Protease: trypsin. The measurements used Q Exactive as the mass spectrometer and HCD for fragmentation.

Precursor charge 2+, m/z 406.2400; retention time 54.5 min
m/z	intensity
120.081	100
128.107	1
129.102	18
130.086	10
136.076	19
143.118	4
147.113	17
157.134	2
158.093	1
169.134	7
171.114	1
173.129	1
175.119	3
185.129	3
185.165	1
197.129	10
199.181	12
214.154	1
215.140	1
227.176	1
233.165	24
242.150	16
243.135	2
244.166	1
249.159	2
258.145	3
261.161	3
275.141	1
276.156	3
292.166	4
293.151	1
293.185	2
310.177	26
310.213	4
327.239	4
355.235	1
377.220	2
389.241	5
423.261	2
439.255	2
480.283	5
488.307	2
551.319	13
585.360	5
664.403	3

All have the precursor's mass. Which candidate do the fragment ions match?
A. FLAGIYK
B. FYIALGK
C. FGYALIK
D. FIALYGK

Best fit: A

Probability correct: 0.99
Peak annotations:
ion	m/z
F immonium	120.081
y2+	310.177
a2+	233.165
Y immonium	136.076
y1-H2O+	129.102
y1+	147.113
int. LAG	242.150
y5+	551.319
y1-NH3+	130.086
y4+	480.283
y2-H2O+	292.166
int. GI-CO	143.118
y6+	664.403
b2+	261.161
int. LA	185.129
y3+	423.261
int. LA-CO	157.134
y2-NH3+	293.151
int. LAGI	355.235
int. GI	171.114